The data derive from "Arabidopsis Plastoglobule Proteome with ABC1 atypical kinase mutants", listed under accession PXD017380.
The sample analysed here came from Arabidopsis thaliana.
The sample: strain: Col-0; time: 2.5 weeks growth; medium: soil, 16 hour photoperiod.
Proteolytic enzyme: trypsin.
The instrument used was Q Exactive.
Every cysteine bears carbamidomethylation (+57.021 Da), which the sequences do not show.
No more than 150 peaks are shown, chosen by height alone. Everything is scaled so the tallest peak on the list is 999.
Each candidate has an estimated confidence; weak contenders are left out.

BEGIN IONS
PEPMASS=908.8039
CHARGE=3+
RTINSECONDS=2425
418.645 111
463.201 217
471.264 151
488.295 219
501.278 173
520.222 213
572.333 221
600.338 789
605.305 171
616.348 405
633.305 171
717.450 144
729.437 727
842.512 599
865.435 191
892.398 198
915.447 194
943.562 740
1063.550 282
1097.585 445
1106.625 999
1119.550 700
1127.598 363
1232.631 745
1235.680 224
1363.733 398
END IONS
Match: KVSGEVPW[+31.9898]FGIEQEYTLLQQNVK (highly likely, 85%)
Modifications: dioxidation on W8; Elemental formula: C124H190N30O39; Bond coverage: 12 of 22; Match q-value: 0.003; Precursor neutral mass: 2723.390 Da; Residues the ladder does not order: K1-E5, P7-W8, F9-G10, Q19-K23
Annotated peaks:
616.348 y5
729.437 y6
842.512 y7
943.562 y8
1106.625 y9
1235.680 y10
1363.733 y11
501.278 b5
600.338 b6
915.447 b8
1119.550 b10
1232.631 b11
471.264 y4-17
463.201 PW[+31.9898]F internal
520.222 PW[+31.9898]FG internal
633.305 PW[+31.9898]FGI internal